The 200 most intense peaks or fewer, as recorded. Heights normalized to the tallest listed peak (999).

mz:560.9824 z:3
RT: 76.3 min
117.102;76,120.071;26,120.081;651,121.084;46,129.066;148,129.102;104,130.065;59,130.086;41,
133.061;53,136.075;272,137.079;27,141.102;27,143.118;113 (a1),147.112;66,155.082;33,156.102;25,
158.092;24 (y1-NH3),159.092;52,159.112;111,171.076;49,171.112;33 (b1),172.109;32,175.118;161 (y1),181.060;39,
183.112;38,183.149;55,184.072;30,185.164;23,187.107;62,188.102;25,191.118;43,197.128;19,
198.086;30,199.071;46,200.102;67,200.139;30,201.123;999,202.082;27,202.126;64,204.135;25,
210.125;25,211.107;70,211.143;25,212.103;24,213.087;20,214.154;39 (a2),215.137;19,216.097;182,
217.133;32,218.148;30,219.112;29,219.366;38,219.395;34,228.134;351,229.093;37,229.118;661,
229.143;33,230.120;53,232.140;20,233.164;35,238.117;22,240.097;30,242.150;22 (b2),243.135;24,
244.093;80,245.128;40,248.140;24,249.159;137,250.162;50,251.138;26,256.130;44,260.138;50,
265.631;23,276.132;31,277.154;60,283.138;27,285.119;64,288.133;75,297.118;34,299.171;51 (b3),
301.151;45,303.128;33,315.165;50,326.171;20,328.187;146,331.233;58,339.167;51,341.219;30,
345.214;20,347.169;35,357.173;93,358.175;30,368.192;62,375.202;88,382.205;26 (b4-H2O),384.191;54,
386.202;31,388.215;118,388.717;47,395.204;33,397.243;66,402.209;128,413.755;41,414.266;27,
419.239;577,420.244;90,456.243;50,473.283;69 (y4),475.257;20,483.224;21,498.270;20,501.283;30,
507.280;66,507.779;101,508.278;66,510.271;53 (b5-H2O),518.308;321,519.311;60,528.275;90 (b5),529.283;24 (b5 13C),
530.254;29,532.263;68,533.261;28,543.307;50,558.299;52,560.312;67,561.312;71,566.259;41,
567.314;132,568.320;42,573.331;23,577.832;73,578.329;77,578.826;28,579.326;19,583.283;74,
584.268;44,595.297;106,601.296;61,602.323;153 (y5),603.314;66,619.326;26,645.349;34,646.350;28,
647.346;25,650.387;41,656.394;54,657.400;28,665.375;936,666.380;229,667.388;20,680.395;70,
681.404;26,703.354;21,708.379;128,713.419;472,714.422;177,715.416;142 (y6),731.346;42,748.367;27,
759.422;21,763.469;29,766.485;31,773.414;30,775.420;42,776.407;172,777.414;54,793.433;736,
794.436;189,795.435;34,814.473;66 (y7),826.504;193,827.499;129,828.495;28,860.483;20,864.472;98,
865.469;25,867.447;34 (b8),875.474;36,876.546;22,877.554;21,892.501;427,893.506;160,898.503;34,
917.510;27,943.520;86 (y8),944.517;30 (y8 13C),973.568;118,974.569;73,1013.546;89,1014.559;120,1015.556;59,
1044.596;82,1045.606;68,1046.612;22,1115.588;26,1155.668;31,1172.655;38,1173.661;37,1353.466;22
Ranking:
  (cam)-LAGTQPLEVLEAVQR | low
Measured neutral mass: 1679.925 Da

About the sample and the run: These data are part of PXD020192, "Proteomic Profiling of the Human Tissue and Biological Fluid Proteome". Sample: Homo sapiens. The sample: material: frontal cortex; clinical group: normal. Protease used: trypsin. Recorded with HCD fragmentation (instrument: Q Exactive HF).